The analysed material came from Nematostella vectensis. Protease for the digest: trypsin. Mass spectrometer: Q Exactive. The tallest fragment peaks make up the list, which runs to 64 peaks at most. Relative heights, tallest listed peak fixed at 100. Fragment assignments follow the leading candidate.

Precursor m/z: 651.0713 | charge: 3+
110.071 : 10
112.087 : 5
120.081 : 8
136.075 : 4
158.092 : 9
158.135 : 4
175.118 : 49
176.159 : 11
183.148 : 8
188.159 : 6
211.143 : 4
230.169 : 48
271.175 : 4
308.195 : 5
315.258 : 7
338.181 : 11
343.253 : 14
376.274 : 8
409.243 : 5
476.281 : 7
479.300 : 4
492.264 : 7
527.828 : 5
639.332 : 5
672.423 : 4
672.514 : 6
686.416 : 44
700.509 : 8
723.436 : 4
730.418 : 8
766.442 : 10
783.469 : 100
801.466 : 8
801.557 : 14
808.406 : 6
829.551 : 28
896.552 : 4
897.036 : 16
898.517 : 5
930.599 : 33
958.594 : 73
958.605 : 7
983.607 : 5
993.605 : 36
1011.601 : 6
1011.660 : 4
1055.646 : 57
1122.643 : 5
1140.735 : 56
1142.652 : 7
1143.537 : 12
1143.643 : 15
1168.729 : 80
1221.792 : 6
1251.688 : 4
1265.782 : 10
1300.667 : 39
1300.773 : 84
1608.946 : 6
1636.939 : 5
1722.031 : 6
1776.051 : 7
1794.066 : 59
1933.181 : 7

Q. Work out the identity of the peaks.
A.
- y1+, 175.12
- y4+, 476.28
- y6+, 686.42
- y7+, 783.47
- y8+, 896.55
- y9+, 993.61
- y10+, 1122.64
- y11+, 1251.69
- y12+, 1608.95
- b1+, 343.25
- b2+, 700.51
- b3+, 829.55
- b4+, 958.59
- b5+, 1055.65
- b6+, 1168.73
- b7+, 1265.78
- y1-NH3+, 158.09
- y2-NH3+, 271.18
- y7-NH3+, 766.44
- a1+, 315.26
- a2+, 672.51
- a3+, 801.56
- a4+, 930.60
- a6+, 1140.74
- int(PL-CO), 183.15
- int(PL), 211.14
- int(PLP), 308.20
- int(PPIT), 409.24
- R-NH3 immonium, 112.09
- tag ion, 230.17

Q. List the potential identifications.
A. [TMT6plex]-LK[TMT6plex]EEPLPPITSLR, very strong, 99%

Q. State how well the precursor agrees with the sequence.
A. The error is +0.1 ppm, given a calculated m/z of 651.0713.

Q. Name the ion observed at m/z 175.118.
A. Ion: y1+. m/z: 175.118. Corresponds to the last residue (R), charge 1+.